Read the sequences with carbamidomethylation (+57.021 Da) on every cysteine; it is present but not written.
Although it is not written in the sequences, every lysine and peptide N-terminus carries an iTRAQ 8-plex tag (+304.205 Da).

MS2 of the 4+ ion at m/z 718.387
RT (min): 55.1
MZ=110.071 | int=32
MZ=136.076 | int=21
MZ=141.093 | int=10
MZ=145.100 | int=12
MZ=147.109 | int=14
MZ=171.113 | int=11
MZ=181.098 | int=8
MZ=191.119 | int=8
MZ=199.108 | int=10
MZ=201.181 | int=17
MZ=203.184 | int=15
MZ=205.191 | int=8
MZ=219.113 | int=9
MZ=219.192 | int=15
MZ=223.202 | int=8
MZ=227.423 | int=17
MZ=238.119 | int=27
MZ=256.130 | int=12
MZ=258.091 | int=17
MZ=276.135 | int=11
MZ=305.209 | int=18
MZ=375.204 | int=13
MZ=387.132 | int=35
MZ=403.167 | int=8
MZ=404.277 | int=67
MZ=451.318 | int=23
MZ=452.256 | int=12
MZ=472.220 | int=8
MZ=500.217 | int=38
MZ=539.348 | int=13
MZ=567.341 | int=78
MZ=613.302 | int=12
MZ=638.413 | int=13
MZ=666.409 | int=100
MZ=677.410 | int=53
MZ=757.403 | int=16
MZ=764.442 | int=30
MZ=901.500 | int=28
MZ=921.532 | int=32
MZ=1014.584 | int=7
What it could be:
1) VYVPTGFAAFPCELIHSPEK, probability 99%
Formula: C120[13C]14H204N30[15N]2O35S
Theoretical neutral mass: 2869.5298 Da
Intensity explained: 82%
Bonds covered: 10 of 19
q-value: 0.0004
Residues whose order the peaks leave open: P4-G6, F7-F10, P11-L14, P18-E19
Labelled peaks:
MZ=110.071 | int=32 | ann=H immonium
MZ=136.076 | int=21 | ann=Y immonium
MZ=141.093 | int=10 | ann=none
MZ=145.100 | int=12 | ann=none
MZ=147.109 | int=14 | ann=none
MZ=171.113 | int=11 | ann=int. PT-CO
MZ=181.098 | int=8 | ann=int. PT-H2O
MZ=191.119 | int=8 | ann=int. FA-CO
MZ=199.108 | int=10 | ann=int. PT
MZ=201.181 | int=17 | ann=none
MZ=203.184 | int=15 | ann=none
MZ=205.191 | int=8 | ann=none
MZ=219.113 | int=9 | ann=int. FA
MZ=219.192 | int=15 | ann=none
MZ=223.202 | int=8 | ann=none
MZ=227.423 | int=17 | ann=none
MZ=238.119 | int=27 | ann=int. PTG-H2O
MZ=256.130 | int=12 | ann=int. PTG
MZ=258.091 | int=17 | ann=int. PC
MZ=276.135 | int=11 | ann=int. GFA
MZ=305.209 | int=18 | ann=tag ion
MZ=375.204 | int=13 | ann=none
MZ=387.132 | int=35 | ann=int. PCE
MZ=403.167 | int=8 | ann=none
MZ=404.277 | int=67 | ann=b1+
MZ=451.318 | int=23 | ann=y1+
MZ=452.256 | int=12 | ann=none
MZ=472.220 | int=8 | ann=none
MZ=500.217 | int=38 | ann=int. PCEL
MZ=539.348 | int=13 | ann=a2+
MZ=567.341 | int=78 | ann=b2+
MZ=613.302 | int=12 | ann=int. PCELI
MZ=638.413 | int=13 | ann=a3+
MZ=666.409 | int=100 | ann=b3+
MZ=677.410 | int=53 | ann=y3+
MZ=757.403 | int=16 | ann=y10++
MZ=764.442 | int=30 | ann=y4+
MZ=901.500 | int=28 | ann=y5+
MZ=921.532 | int=32 | ann=b6+
MZ=1014.584 | int=7 | ann=y6+

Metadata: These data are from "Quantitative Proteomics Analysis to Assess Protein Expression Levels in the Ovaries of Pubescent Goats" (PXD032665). The sample derives from Capra hircus. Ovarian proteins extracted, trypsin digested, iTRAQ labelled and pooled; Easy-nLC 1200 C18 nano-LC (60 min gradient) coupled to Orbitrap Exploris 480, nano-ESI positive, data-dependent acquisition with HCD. Conditions of this sample: strain: Anhui white goat; material: ovary; itraq mix: prepubertal and pubertal ovaries. Peptides were produced with trypsin as the protease.